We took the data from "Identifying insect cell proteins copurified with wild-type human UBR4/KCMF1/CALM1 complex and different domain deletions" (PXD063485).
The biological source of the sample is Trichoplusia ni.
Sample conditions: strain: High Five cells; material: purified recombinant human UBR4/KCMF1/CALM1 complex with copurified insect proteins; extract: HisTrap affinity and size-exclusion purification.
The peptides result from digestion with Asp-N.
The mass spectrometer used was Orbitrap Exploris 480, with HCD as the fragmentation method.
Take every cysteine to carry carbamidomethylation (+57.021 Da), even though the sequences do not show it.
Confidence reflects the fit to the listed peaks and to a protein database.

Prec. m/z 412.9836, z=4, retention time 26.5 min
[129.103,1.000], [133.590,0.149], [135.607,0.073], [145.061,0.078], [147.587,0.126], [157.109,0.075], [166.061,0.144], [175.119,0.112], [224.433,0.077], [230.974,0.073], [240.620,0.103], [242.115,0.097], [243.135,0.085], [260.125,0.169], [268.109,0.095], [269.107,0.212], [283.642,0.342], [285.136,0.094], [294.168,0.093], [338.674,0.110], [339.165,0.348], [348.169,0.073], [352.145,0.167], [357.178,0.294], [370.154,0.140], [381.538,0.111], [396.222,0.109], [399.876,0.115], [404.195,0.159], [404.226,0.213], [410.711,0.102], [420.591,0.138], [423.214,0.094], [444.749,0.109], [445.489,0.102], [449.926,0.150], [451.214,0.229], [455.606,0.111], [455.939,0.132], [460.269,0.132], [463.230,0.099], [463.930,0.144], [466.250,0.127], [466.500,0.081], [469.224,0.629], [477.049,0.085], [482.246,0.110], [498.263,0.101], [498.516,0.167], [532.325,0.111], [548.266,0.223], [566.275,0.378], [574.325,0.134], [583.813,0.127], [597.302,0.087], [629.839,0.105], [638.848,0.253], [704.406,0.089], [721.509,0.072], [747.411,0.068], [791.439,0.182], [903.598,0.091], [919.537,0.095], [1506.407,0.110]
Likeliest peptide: MKIEEVKSTAKTQR
Probability: 0.99
Close rivals: none found
Modifications: none
Error: +4.5 ppm
Intensity explained: 20%
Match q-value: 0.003
From protein: RuvB-like helicase (LOC113495045, A0A7E5VM91)
Location: 1-14
Organism: Trichoplusia ni
Neutral mass: 1647.905 Da
Order not shown by the fragments: M1-K2, E5-V6, T9-A10, T12-Q13
Assignments:
175.119 y1
404.226 y3
532.325 y4
704.406 y6
791.439 y7
396.222 y7(2+)
919.537 y8
460.269 y8(2+)
574.325 y10(2+)
638.848 y11(2+)
463.930 y12(3+)
157.109 y1-18
629.839 y11-18(2+)
357.178 b6-17(2+)